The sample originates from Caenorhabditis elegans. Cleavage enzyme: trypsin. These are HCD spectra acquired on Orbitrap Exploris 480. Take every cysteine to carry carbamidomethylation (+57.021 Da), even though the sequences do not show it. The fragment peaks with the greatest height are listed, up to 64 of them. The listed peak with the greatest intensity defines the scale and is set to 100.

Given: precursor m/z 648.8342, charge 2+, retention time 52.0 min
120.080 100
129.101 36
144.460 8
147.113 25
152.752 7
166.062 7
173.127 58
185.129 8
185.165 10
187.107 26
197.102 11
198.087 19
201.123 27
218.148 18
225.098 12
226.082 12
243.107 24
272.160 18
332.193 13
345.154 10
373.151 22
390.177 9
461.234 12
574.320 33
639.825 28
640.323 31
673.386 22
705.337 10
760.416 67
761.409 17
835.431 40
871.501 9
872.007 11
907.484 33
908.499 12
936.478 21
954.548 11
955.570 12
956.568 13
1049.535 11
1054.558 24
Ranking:
1) QNFFSVLENAK	99%
Chemical formula: C59H89N15O18; Precursor mass error: +2.2 ppm; Matched intensity: 65%; Cleavages seen: 9 of 10; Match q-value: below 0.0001; Protein match: Movement protein (CELE_T23B3.1, P91492); Position in protein: 317-327; Organism: Caenorhabditis elegans; Precursor neutral mass: 1295.654 Da; Order not shown by the fragments: Q1-N2
Peak identities: 120.080 -> imm(F); 129.101 -> y(1)-H2O; 147.113 -> y(1); 187.107 -> internal-SV; 201.123 -> y(2)-NH3; 218.148 -> y(2); 225.098 -> b(2)-H2O; 226.082 -> b(2)-NH3; 243.107 -> b(2); 332.193 -> y(3); 373.151 -> b(3)-NH3; 390.177 -> b(3); 461.234 -> y(4); 574.320 -> y(5); 639.825 -> prec-H2O^2; 640.323 -> prec-NH3^2; 673.386 -> y(6); 705.337 -> b(6)-H2O; 760.416 -> y(7); 907.484 -> y(8); 1054.558 -> y(9)